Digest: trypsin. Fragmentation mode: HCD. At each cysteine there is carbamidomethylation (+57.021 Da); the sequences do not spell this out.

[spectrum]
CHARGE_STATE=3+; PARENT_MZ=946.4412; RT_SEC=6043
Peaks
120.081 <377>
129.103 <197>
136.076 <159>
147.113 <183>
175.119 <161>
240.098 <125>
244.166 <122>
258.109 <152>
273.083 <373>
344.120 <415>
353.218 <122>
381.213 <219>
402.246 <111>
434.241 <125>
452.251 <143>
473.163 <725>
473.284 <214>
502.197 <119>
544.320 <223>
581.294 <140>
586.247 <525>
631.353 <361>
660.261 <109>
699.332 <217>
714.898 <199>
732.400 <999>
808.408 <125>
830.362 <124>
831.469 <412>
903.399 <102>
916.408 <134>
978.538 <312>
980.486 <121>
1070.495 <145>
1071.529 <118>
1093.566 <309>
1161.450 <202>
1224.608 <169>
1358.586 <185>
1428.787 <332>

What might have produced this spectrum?
[Carbamyl]-GDGAELIWDKDDPSAMDFVTSAANLR
Reliability: secure, 99%

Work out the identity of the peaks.
immonium F = 120.081; y1 = 175.119; int(GAE-H2O) = 240.098; int(GAE) = 258.109; b3 = 273.083; b4 = 344.120; y3 = 402.246; b5 = 473.163; y4 = 473.284; int(PSAMD) = 502.197; y5 = 544.320; b6 = 586.247; y6 = 631.353; b7 = 699.332; y7 = 732.400; y8 = 831.469; y9 = 978.538; y10 = 1093.566; y11 = 1224.608; b12 = 1358.586

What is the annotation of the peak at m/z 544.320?
mz=544.320; ion=y5; description=the last 5 residues (AANLR), charge 1+

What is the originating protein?
SUMO-activating enzyme subunit 2 (UBA2, Q9UBT2), residues 337 to 362.

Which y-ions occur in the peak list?
y1, y3, y4, y5, y6, y7, y8, y9, y10 and y11.